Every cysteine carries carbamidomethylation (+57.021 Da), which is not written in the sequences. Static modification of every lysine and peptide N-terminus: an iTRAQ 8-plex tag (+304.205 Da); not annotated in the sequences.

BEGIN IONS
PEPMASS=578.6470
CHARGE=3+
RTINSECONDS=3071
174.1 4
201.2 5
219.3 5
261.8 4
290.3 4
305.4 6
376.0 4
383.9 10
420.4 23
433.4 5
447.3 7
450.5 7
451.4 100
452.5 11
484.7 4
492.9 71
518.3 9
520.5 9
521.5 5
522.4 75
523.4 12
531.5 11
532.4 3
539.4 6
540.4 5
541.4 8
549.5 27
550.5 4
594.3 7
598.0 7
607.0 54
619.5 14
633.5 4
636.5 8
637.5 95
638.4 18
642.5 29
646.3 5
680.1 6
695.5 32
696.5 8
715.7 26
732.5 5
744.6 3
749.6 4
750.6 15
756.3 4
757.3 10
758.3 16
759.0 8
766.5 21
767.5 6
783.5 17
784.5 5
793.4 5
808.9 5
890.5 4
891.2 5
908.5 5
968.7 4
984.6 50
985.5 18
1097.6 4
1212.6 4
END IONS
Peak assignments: {"451.4": "y1", "522.4": "y2", "261.8": "y2++", "637.5": "y3", "750.6": "y4", "376.0": "y4++", "968.7": "y5", "520.5": "y6++", "420.4": "b1", "695.5": "b3", "766.5": "b4", "383.9": "b4++", "984.6": "b5", "492.9": "b5++", "1097.6": "b6", "549.5": "b6++", "1212.6": "b7", "607.0": "b7++", "642.5": "b8++", "433.4": "y1-H2O", "619.5": "y3-H2O", "732.5": "y4-H2O", "598.0": "b7-H2O++", "633.5": "b8-H2O++", "539.4": "a2", "452.5": "y1 13C", "523.4": "y2 13C", "638.4": "y3 13C", "696.5": "b3 13C", "767.5": "b4 13C", "985.5": "b5 13C"}
Leading candidate: DFQAW[Dioxidation]LDAK, probable
Elemental formula: C65[13C]14H120N18[15N]2O23 | Error: -3.1 ppm | Share of listed intensity explained: 76%

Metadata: Source organism: Rattus rattus. Sample conditions: material: INS-1E insulinoma cells; strain: INS-1E. Enzyme: trypsin. The instrument in this experiment was LTQ Orbitrap Velos; ions were fragmented by CID. Fragment tolerance: 0.5 m/z.